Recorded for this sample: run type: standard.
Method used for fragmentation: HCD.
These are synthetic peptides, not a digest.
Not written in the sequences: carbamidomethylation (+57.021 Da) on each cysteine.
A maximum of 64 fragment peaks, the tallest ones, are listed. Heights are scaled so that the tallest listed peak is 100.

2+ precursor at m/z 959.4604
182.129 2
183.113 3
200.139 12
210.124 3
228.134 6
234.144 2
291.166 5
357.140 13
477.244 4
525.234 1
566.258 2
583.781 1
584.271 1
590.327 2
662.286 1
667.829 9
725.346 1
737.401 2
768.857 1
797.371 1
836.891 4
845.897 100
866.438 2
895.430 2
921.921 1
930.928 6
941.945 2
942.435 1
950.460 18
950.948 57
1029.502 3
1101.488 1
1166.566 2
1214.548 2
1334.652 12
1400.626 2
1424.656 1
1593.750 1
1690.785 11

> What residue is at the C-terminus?
Lysine, symbol K.

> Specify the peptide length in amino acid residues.
It contains 17 residues.

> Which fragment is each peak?
234.144 -> y2 +SK; 291.166 -> y3 +G; 477.244 -> y4 +W; 590.327 -> y5 +L; 737.401 -> y6 +F; 866.438 -> y7 +E; 1029.502 -> y8 +Y; 1166.566 -> y9 +H; 583.781 -> y9^2; 1334.652 -> y11 +PA; 667.829 -> y11^2; 725.346 -> y12^2 +D; 768.857 -> y13^2 +S; 797.371 -> y14^2 +G; 1690.785 -> y15 +P; 845.897 -> y15^2; 895.430 -> y16^2 +V; 228.134 -> b2 +QV; 584.271 -> b6; 836.891 -> y15-H2O^2; 210.124 -> b2-H2O; 566.258 -> b6-H2O; 1424.656 -> b13-NH3; 200.139 -> a2; 950.460 -> prec-H2O^2; 950.948 -> prec-NH3^2; 357.140 -> internal PGSD; 525.234 -> internal PGSDPA

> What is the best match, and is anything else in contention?
QVPGSDPAHYEFLWGSK (prob. 99%)

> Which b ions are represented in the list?
b2 and b6.

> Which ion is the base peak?
m/z 845.897 is labelled y15^2, which refers to the last 15 residues (PGSDPAHYEFLWGSK), charge 2+.

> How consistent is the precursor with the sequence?
We calculate m/z 959.4601, so the error is +0.3 ppm.